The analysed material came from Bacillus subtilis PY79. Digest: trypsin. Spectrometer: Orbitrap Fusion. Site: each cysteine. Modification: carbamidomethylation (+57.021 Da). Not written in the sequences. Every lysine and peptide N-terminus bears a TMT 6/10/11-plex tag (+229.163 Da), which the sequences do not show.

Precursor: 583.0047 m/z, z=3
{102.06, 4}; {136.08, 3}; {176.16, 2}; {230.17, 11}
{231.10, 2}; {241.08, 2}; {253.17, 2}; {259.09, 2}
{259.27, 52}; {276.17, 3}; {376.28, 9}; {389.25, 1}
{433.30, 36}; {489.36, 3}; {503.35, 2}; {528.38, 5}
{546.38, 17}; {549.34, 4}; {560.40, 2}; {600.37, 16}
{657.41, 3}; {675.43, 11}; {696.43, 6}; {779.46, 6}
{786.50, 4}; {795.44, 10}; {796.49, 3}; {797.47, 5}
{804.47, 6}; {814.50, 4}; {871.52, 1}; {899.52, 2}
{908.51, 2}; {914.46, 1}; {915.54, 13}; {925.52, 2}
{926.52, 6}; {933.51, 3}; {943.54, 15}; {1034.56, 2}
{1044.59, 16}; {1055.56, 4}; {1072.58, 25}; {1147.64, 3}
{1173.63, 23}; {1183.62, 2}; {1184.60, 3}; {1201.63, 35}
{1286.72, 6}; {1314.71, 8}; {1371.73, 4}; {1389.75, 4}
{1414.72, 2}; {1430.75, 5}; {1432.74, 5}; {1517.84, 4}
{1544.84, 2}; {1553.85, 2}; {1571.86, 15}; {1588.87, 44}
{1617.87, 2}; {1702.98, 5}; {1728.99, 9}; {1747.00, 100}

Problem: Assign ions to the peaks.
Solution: 102.06 imm(E); 230.17 cleaved tag; 376.28 y(1); 433.30 y(2); 546.38 y(3); 600.37 b(3); 657.41 y(4)-H2O; 675.43 y(4); 696.43 b(4)-NH3; 786.50 a(5); 796.49 b(5)-H2O; 797.47 b(5)-NH3; 804.47 y(5); 814.50 b(5); 915.54 a(6); 926.52 b(6)-NH3; 933.51 y(6); 943.54 b(6); 1034.56 y(7); 1044.59 a(7); 1055.56 b(7)-NH3; 1072.58 b(7); 1147.64 y(8); 1173.63 a(8); 1183.62 b(8)-H2O; 1184.60 b(8)-NH3; 1201.63 b(8); 1286.72 a(9); 1314.71 b(9); 1371.73 b(10); 1747.00 parent

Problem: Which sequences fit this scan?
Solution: VRDLTEEELGK, secure